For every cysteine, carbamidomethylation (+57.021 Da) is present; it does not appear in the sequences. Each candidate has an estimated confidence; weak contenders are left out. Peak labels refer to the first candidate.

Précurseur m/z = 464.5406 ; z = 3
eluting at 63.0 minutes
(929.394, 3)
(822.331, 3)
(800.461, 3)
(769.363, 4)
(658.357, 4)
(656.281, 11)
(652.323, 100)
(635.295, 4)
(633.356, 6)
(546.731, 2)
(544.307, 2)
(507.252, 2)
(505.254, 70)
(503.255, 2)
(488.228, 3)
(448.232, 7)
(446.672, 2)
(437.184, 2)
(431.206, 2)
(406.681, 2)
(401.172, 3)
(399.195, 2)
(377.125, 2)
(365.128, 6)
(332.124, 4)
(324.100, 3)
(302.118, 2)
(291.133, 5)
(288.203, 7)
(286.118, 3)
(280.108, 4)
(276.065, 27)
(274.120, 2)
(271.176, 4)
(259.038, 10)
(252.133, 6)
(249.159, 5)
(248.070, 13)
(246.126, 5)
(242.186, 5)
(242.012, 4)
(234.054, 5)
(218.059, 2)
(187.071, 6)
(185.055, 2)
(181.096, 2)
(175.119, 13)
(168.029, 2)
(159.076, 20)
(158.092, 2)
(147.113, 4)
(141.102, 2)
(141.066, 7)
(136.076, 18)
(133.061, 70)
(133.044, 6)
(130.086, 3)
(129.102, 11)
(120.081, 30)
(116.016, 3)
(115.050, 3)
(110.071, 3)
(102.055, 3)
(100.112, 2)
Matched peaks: imm E at 102.055; imm H at 110.071; y1-H2O at 129.102; y1-NH3 at 130.086; imm C(cam) at 133.044; imm Y at 136.076; y1 at 147.113; a2 at 159.076; b2 at 187.071; y3 at 399.195; y8²⁺ at 546.731; y5 at 656.281; y6 at 769.363; y7 at 929.394
Best match: GELYCLPCHDK [0.90]
Precursor error: -0.7 ppm | Intensity explained: 17% | Cleavages seen: 7 of 10 | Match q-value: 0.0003 | Observed mass: 1390.600 Da | Order not fixed by the main ion series: G1-E2, P7-C8, H9-D10

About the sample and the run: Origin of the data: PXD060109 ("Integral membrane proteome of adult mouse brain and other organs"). Species: Mus musculus. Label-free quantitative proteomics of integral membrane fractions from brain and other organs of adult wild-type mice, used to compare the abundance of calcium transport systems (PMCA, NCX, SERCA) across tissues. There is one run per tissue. Recorded for this sample: genotype: wild type; material: bladder; extract: integral membrane fraction (carbonate-extracted); time: adult. Proteolysis: trypsin.